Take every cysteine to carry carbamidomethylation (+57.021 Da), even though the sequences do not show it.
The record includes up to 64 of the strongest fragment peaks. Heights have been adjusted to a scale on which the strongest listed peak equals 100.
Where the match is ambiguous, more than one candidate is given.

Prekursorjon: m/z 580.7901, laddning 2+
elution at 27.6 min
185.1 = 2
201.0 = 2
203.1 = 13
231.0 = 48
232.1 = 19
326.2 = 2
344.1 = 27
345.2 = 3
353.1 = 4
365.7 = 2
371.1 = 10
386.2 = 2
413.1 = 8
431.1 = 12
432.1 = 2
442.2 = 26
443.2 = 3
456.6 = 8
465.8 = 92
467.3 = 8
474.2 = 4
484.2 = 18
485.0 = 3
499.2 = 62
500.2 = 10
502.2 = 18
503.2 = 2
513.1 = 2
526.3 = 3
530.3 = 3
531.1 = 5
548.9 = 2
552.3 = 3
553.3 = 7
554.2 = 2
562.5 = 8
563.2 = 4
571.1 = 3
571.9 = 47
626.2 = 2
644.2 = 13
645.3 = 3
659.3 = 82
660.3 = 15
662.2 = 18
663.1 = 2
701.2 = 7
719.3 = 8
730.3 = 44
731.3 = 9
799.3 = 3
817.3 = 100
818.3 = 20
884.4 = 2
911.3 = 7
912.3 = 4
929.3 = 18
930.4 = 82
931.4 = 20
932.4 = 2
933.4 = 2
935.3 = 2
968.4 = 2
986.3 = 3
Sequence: TELSACGPLGR - firm, 99%
PTMs: only the fixed ones | Precursor error: +0.1 ppm | Share of listed intensity explained: 92%
Ions assigned: {"203.1": "a2", "231.0": "b2", "232.1": "y2", "326.2": "b3-H2O", "344.1": "b3", "345.2": "y3", "365.7": "y7^2", "413.1": "b4-H2O", "431.1": "b4", "432.1": "b4 M+1", "442.2": "y4", "443.2": "y4 M+1", "456.6": "y9-H2O^2", "465.8": "y9^2", "474.2": "a5", "484.2": "b5-H2O", "485.0": "b5-H2O M+1", "499.2": "y5", "500.2": "y5 M+1", "502.2": "b5", "503.2": "b5 M+1", "530.3": "y10^2", "571.9": "precursor-H2O^2", "644.2": "b6-H2O", "645.3": "b6-H2O M+1", "659.3": "y6", "660.3": "y6 M+1", "662.2": "b6", "663.1": "b6 M+1", "701.2": "b7-H2O", "719.3": "b7", "730.3": "y7", "731.3": "y7 M+1", "817.3": "y8", "818.3": "y8 M+1", "911.3": "b9-H2O", "929.3": "b9", "930.4": "y9", "931.4": "y9 M+1", "968.4": "b10-H2O", "986.3": "b10"}

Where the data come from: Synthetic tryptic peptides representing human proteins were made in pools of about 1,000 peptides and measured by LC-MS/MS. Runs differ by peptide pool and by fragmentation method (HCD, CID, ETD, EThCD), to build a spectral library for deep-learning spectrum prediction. Experimental condition: run type: standard; material: synthetic tryptic peptide pool. Acquisition: CID on Orbitrap Fusion ETD. Expect fragment mass errors of up to 0.5 m/z. The sample consists of synthetic peptides.